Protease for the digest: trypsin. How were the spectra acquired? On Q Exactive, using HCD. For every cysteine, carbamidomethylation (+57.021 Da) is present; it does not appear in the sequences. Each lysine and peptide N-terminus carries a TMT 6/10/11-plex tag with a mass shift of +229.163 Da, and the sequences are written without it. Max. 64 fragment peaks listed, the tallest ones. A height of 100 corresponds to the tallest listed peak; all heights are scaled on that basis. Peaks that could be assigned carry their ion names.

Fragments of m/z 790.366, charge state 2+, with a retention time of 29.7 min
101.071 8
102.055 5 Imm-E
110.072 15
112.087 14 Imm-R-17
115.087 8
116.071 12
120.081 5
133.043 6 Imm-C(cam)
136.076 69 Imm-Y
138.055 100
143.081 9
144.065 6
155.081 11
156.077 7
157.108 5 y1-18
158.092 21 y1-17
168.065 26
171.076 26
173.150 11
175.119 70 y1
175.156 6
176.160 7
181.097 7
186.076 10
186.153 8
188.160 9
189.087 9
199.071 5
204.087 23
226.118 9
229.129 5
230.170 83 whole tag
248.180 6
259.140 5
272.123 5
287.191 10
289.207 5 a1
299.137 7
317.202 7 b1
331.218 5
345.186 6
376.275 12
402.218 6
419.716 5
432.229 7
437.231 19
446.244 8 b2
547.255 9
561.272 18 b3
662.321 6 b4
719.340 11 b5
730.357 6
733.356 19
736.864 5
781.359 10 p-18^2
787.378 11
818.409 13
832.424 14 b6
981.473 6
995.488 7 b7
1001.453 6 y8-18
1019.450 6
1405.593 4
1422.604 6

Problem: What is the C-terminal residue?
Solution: Arginine, i.e. R.

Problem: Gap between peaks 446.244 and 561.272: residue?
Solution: That is a gap of 115.028, so it matches aspartate (D) (residue mass 115.027).

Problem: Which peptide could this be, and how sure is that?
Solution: SEDTGIYYCSR (prob. 99%)